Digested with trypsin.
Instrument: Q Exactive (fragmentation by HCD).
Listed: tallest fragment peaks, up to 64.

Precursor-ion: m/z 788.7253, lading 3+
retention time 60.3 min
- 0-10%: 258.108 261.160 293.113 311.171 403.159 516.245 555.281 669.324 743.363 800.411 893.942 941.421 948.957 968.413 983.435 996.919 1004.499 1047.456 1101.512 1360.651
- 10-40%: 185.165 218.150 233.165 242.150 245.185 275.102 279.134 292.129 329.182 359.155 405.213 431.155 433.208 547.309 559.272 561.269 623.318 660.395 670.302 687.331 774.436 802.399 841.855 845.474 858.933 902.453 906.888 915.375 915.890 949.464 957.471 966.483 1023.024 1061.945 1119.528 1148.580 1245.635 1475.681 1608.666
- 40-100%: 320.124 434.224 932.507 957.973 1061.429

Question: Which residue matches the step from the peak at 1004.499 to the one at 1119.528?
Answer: They sit 115.029 apart, and that matches aspartate (D) (residue mass 115.027).

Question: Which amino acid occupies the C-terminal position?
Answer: K (lysine).

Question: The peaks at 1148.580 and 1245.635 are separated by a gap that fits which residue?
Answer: The gap amounts to 97.055; the matching residue is proline (P) at residue mass 97.053.

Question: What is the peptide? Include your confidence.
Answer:
- N[Deamidated]GFIQSLKDDPSQ[Deamidated]SANLLSEAK: 0.95

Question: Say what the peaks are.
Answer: b3 at 320.124; y9 at 932.507; y4 at 434.224; y18-NH3^2 at 957.973; y12 at 1245.635; b10 at 1119.528; y7 at 774.436; a3 at 292.129; y5 at 547.309; a4 at 405.213; y2 at 218.150; y8 at 845.474; y17^2 at 902.453; b4 at 433.208; y18^2 at 966.483; y11 at 1148.580; b18-NH3^2 at 957.471; y6 at 660.395; y12^2 at 623.318; int(FI-CO) at 233.165; y15^2 at 802.399; y19^2 at 1023.024; y3-H2O at 329.182; b5 at 561.269; y14 at 1475.681; y16^2 at 858.933; int(KDD) at 359.155; int(IQ) at 242.150; y13 at 1360.651; b9 at 1004.499; b7-H2O at 743.363; int(FI) at 261.160; b10-H2O at 1101.512; y17-NH3^2 at 893.942

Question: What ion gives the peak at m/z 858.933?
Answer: Ion y16^2 is the peak at m/z 858.933: the last 16 residues (LKDDPSQSANLLSEAK), charge 2+.

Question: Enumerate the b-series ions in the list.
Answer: b3, b4, b5, b9 and b10.